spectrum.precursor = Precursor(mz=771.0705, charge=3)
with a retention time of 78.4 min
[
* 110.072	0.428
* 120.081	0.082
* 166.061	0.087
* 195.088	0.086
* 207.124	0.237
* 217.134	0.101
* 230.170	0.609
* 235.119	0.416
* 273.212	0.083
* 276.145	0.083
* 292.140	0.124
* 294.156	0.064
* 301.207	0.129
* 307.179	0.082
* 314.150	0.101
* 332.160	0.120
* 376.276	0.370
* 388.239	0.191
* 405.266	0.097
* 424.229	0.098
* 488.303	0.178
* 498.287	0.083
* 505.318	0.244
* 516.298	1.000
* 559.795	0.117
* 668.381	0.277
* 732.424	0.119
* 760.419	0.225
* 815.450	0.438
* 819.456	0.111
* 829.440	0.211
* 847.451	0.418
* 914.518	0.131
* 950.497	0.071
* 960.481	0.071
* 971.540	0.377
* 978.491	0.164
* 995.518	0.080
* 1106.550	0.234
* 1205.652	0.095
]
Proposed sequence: [TMT6plex]-ASQPFSMQPHGVFYEK[TMT6plex]
Probability: 99%
Competing matches: none close
Precursor error: +1.0 ppm
Matched intensity: 91%
Taxon: Homo sapiens
Neutral mass: 2310.190 Da
Residues whose order the peaks leave open: P4-F5, P9-H10
Fragment ions: 376.276 (y1 +K[TMT6plex]); 505.318 (y2 +E); 668.381 (y3 +Y); 815.450 (y4 +F); 914.518 (y5 +V); 971.540 (y6 +G); 1205.652 (y8 +PH); 301.207 (b1 +[TMT6plex]-A); 388.239 (b2 +S); 516.298 (b3 +Q); 760.419 (b5 +PF); 847.451 (b6 +S); 978.491 (b7 +M); 1106.550 (b8 +Q); 498.287 (b3-H2O); 829.440 (b6-H2O); 960.481 (b7-H2O); 273.212 (a1); 488.303 (a3); 732.424 (a5); 819.456 (a6); 950.497 (a7); 195.088 (internal HG); 207.124 (internal PH-CO); 235.119 (internal PH); 292.140 (internal PHG); 294.156 (internal HGV); 314.150 (internal PFS-H2O); 332.160 (internal PFS); 110.072 (H immonium); 120.081 (F immonium); 230.170 (whole tag)

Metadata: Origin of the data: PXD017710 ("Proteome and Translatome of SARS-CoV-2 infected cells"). The biological source of the sample is Homo sapiens. Sample details: run type: fraction series; material: cells; fraction: 7. Protein cleavage by trypsin. Run on Q Exactive HF, fragmented with HCD.